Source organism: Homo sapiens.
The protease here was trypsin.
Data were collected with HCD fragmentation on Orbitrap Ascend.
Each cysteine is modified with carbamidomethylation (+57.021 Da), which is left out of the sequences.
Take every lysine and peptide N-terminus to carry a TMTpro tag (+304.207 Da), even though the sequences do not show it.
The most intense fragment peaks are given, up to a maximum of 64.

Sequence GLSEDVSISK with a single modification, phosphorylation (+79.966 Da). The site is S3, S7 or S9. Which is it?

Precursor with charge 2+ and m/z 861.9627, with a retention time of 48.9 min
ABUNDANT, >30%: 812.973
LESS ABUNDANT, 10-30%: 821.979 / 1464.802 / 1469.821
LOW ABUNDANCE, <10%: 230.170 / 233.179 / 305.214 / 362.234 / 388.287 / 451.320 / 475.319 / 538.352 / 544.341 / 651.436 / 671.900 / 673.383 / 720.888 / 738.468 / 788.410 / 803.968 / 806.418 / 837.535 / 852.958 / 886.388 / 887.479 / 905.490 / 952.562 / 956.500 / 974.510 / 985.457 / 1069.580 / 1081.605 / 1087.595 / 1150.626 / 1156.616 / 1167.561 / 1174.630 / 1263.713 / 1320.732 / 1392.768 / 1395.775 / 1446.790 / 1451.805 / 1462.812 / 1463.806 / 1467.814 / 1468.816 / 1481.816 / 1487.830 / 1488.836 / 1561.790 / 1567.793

The site is S3, and the peptide is written GLS[Phospho]EDVSISK. S3, not S7, is consistent with y4 at 738.468, y5 at 837.535 and y6 at 952.562. Localization to S3 is in line with y2 at 538.352, y4 at 738.468 and y5 at 837.535; localization to S9 is not.

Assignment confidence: 99%
Explained peaks:
305.214	tag ion
362.234	b1
451.320	y1
475.319	b2
538.352	y2
544.341	b3-H3PO4
651.436	y3
673.383	b4-H3PO4
738.468	y4
788.410	b5-H3PO4
812.973	p-H3PO4++
837.535	y5
852.958	p-H2O++
886.388	b5
887.479	b6-H3PO4
952.562	y6
974.510	b7-H3PO4
985.457	b6
1081.605	y7
1087.595	b8-H3PO4
1150.626	y8-H3PO4
1167.561	b8-H2O
1174.630	b9-H3PO4
1263.713	y9-H3PO4